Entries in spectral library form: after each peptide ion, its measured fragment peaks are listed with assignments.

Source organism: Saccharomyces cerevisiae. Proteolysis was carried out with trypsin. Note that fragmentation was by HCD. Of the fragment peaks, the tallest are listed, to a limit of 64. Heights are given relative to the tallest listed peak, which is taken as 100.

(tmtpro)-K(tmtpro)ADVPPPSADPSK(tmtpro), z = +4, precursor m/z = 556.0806
110.071	2	?
157.097	2	internal PS-CO
175.119	1	?
178.392	5	?
178.399	9	?
185.092	4	internal PS
195.112	2	internal PP
230.169	2	?
233.180	1	?
272.171	3	?
282.145	3	internal PPS
305.214	2	tag ion
308.532	2	?
317.704	2	?
318.206	24	y_3^2
323.224	2	?
335.233	2	?
336.237	3	?
353.183	2	internal PPSA
361.187	2	?
369.261	1	b_1^2
371.156	4	internal PSAD
373.905	2	?
375.719	2	y_4^2
379.198	3	internal PPPS
388.288	2	?
396.224	1	?
405.283	1	?
432.221	1	?
440.283	1	?
450.198	2	?
450.316	1	?
451.320	15	y_1
461.794	3	?
462.294	65	b_3^2
468.209	12	internal PPSAD
497.830	3	?
511.327	8	?
511.828	100	b_4^2
520.342	3	y_2-H2O
538.353	31	y_2
546.357	2	?
547.250	2	?
548.336	5	?
560.355	13	b_5^2
565.261	11	internal PPPSAD
590.347	1	?
617.395	2	y_3-H2O
634.404	1	?
635.405	31	y_3
691.918	2	b_8-H2O^2
700.923	2	b_8^2
750.431	4	y_4
762.448	1	?
768.461	2	?
793.956	3	b_10^2
862.516	1	?
867.532	1	?
923.581	13	b_3
951.532	1	?
951.597	1	?
994.655	2	a_4
1005.554	1	y_7
1022.648	10	b_4
Probability correct: 99%